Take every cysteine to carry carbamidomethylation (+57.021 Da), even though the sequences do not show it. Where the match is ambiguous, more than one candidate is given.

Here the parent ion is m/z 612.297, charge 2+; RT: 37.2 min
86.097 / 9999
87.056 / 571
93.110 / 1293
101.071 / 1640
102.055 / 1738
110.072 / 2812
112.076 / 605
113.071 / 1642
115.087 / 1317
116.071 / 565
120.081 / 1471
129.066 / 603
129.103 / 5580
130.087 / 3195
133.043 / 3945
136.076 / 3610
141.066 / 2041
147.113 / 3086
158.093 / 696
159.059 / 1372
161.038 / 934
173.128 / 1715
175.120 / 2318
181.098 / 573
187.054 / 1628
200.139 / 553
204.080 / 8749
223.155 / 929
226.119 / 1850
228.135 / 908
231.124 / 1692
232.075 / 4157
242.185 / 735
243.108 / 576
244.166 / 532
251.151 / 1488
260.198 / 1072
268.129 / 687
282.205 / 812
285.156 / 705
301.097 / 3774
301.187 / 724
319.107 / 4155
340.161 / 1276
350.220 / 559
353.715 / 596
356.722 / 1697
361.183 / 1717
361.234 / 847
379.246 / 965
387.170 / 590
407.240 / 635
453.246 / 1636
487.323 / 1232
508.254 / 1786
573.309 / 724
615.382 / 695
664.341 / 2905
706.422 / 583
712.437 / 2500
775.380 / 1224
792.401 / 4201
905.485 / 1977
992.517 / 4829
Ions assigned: y1+ +R 175.120; y3+ +GE 361.183; y4+ +F 508.254; y5+ +K[Formyl] 664.341; y6+ +Q 792.401; y7+ +I 905.485; y7++ 453.246; y8+ +S 992.517; b2+ +CA 232.075; b3+ +S 319.107; y1-NH3+ 158.093; y6-NH3+ 775.380; b3-H2O+ 301.097; a1+ 133.043; a2+ 204.080; int. QK[Formyl] 285.156; immonium L/I 86.097; immonium Q 101.071; immonium E 102.055; immonium F 120.081
Top hit: CASIQK[Formyl]FGER, 0.45; CASLQK[Formyl]FGER, 0.45
These differ only by I and L, which have the same mass.

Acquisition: Derived from Bos taurus. Sample conditions: material: commercial serum albumin preparation; commercial source: Merck-Sigma; extract: reduced, carbamidomethylated, trypsin digest. Digestion: trypsin. Fragmentation was carried out by HCD, with Q Exactive as the instrument.